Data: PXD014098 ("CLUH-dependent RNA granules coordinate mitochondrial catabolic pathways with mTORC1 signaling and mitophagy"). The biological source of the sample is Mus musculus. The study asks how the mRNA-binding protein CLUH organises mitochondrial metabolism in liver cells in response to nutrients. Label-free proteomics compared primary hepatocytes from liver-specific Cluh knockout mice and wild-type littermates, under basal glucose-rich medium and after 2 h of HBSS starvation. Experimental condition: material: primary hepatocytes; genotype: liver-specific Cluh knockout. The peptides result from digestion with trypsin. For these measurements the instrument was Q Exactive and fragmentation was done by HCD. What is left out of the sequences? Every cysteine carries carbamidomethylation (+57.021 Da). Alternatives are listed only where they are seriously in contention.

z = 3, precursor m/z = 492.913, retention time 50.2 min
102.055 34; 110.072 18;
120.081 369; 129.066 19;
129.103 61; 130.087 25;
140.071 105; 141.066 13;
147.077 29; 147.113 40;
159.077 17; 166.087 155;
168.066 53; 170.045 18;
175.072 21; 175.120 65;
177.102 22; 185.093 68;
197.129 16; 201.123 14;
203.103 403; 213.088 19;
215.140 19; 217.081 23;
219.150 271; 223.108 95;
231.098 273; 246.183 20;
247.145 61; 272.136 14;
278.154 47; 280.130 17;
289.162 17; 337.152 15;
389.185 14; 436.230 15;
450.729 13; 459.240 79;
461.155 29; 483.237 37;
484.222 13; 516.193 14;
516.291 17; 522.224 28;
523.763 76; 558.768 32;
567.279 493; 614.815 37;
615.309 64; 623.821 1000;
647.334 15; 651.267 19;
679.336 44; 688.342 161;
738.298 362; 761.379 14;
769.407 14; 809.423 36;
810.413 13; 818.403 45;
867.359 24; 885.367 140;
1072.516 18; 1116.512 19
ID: TEISEMNRNINR (prob. 99%)
Share of listed intensity explained: 54%; Cleavages seen: 8 of 11; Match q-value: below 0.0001; Organism: Mus musculus; Neutral mass: 1475.717 Da; Order taken from the database: M6-R8, N9-I10
Matched peaks:
102.055 34 = imm E; 110.072 18 = none;
120.081 369 = none; 129.066 19 = none;
129.103 61 = none; 130.087 25 = none;
140.071 105 = none; 141.066 13 = none;
147.077 29 = none; 147.113 40 = none;
159.077 17 = none; 166.087 155 = none;
168.066 53 = none; 170.045 18 = none;
175.072 21 = none; 175.120 65 = y1;
177.102 22 = none; 185.093 68 = none;
197.129 16 = none; 201.123 14 = IS internal;
203.103 403 = a2; 213.088 19 = b2-18;
215.140 19 = none; 217.081 23 = SE internal;
219.150 271 = none; 223.108 95 = none;
231.098 273 = b2; 246.183 20 = none;
247.145 61 = none; 272.136 14 = y2-17;
278.154 47 = none; 280.130 17 = none;
289.162 17 = y2; 337.152 15 = none;
389.185 14 = none; 436.230 15 = none;
450.729 13 = y7-17^2; 459.240 79 = y7^2;
461.155 29 = none; 483.237 37 = none;
484.222 13 = none; 516.193 14 = none;
516.291 17 = y4; 522.224 28 = none;
523.763 76 = y8^2; 558.768 32 = y9-17^2;
567.279 493 = y9^2; 614.815 37 = y10-18^2;
615.309 64 = y10-17^2; 623.821 1000 = y10^2;
647.334 15 = none; 651.267 19 = none;
679.336 44 = y11-18^2; 688.342 161 = y11^2;
738.298 362 = none; 761.379 14 = none;
769.407 14 = y6-17; 809.423 36 = none;
810.413 13 = none; 818.403 45 = none;
867.359 24 = none; 885.367 140 = none;
1072.516 18 = none; 1116.512 19 = none